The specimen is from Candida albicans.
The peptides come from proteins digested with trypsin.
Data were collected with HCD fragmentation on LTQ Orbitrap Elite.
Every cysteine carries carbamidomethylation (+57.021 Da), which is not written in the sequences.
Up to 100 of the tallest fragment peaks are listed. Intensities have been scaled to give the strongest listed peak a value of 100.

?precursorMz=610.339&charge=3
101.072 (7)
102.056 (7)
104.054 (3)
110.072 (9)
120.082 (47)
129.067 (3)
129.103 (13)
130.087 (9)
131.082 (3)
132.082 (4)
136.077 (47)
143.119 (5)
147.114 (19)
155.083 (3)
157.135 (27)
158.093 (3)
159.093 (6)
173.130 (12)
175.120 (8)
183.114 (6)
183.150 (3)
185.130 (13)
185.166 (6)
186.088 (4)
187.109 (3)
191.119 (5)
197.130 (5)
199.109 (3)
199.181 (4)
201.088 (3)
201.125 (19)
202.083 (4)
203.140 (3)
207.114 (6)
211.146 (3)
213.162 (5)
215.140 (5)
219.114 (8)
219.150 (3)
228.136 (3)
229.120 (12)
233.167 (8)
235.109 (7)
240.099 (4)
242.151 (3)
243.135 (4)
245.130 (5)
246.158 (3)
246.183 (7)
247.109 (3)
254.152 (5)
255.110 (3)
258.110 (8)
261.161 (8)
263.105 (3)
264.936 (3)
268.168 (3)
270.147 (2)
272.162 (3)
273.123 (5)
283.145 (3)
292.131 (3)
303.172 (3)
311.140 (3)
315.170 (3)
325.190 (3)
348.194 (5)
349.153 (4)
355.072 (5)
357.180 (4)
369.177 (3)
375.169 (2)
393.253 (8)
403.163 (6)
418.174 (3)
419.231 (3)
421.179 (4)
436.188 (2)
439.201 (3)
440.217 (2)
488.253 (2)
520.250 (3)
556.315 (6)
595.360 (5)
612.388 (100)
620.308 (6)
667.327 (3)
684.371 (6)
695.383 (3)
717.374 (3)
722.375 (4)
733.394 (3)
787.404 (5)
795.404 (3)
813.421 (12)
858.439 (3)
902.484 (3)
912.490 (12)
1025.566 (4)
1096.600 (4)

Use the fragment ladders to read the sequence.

Since the precursor at m/z 610.339 has charge 3+, its neutral mass is 1827.995 Da.

y series from the C-terminal end, starting value H2O + H+ (19.018):
y1 147.114: +128.096 = K
y2 246.183: +99.069 = V
y3 393.253: +147.070 = F
y4 556.315: +163.062 = Y
y5 684.371: +128.056 = Q
y6 813.421: +129.050 = E
y7 912.490: +99.069 = V
y8 1025.566: +113.076 = L/I
y9 1096.600: +71.034 = A
Delta (MH+ - last y): 732.40 = a gap, left open

b-ion ladder, read starting at the N-terminus, from a single proton (1.007):
b2 185.130: +184.123 = a mass that would fit A + L/I
b3 348.194: +163.064 = Y
b4 419.231: +71.037 = A
b6 620.308: +201.077 = a mass that would fit N + S
b7 733.394: +113.086 = L/I

These singly charged ions give only part of the sequence: <gap 184.123>YA<gap 201.077>LALVEQYFVK. L = Leu or Ile.

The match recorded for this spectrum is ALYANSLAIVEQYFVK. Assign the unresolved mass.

184.123 Da is AL, whose residues add up to 184.121.
201.077 Da is NS, whose residues add up to 201.075.
Calculated mass 1827.977 Da; observed 1827.995 Da.

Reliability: very high, 99%
Fragment annotation:
Imm-F	120.082
Imm-Y	136.077
a2	157.135
y1	147.114
y1-H2O	129.103
b2	185.130
y6	813.421
y7	912.490
y1-NH3	130.087
y3	393.253
y2	246.183
Imm-E	102.056
Imm-Q	101.072
y5	684.371
b6	620.308
y4	556.315
int. SLA-H2O	254.152
b3	348.194
b8-NH3	787.404
int. ANS	273.123
y3²⁺	197.130
int. VEQ	357.180
int. YAN	349.153
y9	1096.600
y8	1025.566
int. QYF	439.201
int. ANS-H2O	255.110
int. NSL	315.170
b4	419.231
int. SLA	272.162
y6-H2O	795.404
b7	733.394
int. YANS	436.188
y4-NH3²⁺	270.147